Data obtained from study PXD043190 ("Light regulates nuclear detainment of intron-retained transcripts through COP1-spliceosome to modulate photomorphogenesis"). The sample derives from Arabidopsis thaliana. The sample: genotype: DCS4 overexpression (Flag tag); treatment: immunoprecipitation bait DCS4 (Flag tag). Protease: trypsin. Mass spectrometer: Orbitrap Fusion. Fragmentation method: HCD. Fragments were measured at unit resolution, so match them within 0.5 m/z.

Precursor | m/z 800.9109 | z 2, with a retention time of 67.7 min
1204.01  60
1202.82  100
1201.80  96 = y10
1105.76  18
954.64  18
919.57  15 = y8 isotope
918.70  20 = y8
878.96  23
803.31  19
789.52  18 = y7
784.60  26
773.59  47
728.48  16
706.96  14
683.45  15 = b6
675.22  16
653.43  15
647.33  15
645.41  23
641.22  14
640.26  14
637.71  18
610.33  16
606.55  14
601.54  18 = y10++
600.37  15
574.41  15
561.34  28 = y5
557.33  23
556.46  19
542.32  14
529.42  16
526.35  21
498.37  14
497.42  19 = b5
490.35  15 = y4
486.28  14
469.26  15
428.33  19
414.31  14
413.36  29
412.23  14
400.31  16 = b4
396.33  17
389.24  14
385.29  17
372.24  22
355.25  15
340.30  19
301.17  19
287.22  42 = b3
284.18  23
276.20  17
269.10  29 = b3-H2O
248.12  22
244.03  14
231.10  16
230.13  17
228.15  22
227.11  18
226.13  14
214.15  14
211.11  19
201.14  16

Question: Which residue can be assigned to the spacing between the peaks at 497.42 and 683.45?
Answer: Taking the difference yields 186.03, in agreement with tryptophan (W), residue mass 186.08.

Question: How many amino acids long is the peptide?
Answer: Peptide length = 14 residues.

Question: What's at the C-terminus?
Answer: That is arginine (R).

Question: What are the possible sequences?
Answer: ATNLPWELDAAMLR
Confidence: 0.99
Other possibilities: none close